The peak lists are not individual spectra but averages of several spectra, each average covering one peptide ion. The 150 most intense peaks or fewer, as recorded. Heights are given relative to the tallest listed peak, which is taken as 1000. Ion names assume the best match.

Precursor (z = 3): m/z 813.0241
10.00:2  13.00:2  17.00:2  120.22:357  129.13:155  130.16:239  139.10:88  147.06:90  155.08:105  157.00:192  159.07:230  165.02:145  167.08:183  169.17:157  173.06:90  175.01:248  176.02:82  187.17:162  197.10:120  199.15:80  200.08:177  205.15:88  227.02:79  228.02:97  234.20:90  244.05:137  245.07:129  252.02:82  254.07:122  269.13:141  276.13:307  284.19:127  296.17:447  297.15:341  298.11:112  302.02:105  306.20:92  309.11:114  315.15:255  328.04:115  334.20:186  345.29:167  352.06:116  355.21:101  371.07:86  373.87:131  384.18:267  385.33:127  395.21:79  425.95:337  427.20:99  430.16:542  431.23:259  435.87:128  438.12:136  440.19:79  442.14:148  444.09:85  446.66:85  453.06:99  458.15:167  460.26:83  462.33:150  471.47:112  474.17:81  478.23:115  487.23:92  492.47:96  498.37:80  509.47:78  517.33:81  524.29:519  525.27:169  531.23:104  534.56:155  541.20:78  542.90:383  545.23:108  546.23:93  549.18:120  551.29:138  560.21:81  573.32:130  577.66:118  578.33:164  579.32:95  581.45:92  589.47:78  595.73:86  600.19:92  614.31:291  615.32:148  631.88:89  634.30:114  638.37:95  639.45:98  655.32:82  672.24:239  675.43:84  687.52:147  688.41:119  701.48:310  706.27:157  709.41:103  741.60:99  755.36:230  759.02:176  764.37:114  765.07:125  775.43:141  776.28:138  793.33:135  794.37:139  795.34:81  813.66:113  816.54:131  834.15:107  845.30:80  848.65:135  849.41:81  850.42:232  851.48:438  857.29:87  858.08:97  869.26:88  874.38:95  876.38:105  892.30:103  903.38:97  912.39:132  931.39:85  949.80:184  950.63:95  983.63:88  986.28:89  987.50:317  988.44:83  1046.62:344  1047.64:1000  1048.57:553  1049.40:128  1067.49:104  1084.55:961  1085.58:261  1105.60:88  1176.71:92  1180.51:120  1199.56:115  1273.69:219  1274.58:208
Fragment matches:
y1: 147.06
y2: 276.13
y4: 430.16
y5: 517.33
y6: 614.31
y7: 701.48
y8: 816.54
y10: 987.50
y11: 1084.55
y11²⁺: 542.90
y12: 1199.56
b2: 334.20
b4: 578.33
b6: 793.33
y1-H2O: 129.13
y3-H2O: 315.15
b4-H2O: 560.21
b7-H2O: 874.38
a2: 306.20
b16²⁺ or y9-H2O: 912.39
immonium F: 120.22
immonium W: 159.07
y6 M+1: 615.32
y10 M+1: 988.44
y11 M+1: 1085.58
ID: FWDENTVFQADPGNDSPSPGEK (99%)
Explained intensity: 25%; Bond coverage: 13 of 21; Stretches of unproven order: F1-W2, D3-E4, N5-T6, V7-A10, G13-N14, P19-G20

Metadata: Organism: Zea mays. Fragmentation used: HCD. MS2 resolution: low (0.5 m/z tolerance).